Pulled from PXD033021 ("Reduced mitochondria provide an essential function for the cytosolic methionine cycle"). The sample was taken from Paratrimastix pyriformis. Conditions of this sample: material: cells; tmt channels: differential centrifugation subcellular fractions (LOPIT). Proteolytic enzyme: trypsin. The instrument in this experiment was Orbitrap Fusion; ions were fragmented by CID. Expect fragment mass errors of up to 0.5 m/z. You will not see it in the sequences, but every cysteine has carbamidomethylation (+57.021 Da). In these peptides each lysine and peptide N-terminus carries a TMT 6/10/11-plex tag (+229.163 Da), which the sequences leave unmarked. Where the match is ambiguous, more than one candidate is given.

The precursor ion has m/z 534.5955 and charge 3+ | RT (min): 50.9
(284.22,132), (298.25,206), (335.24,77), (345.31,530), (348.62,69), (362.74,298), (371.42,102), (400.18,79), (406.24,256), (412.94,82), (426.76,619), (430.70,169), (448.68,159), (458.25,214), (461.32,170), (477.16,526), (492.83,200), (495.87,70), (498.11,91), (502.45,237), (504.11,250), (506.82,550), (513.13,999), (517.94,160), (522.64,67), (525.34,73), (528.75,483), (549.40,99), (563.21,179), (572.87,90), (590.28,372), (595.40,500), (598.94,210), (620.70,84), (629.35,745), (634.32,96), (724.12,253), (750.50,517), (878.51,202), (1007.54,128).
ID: DIHEQCLAACR
Estimated probability: 99%
Modified residues: only the fixed ones; Formula: C62[13C]4H109N20[15N]O21S2; Mass error: -0.4 ppm; Bond coverage: 9 of 10; Source protein: Glutamate dehydrogenase (PAPYR_6291, A0ABQ8UHX7); Organism: Paratrimastix pyriformis
What each peak is: {"b3 2+": 298.25, "y2": 335.24, "b1": 345.31, "b4 2+": 362.74, "y3": 406.24, "b5 2+": 426.76, "b2": 458.25, "y4": 477.16, "y8 2+": 504.11, "b6 2+": 506.82, "parent-H2O 3+": 528.75, "b7 2+": 563.21, "y9 2+": 572.87, "y5": 590.28, "b3": 595.40, "b8 2+": 598.94, "y10 2+": 629.35, "b9 2+": 634.32, "y6": 750.50, "y7": 878.51, "y8": 1007.54}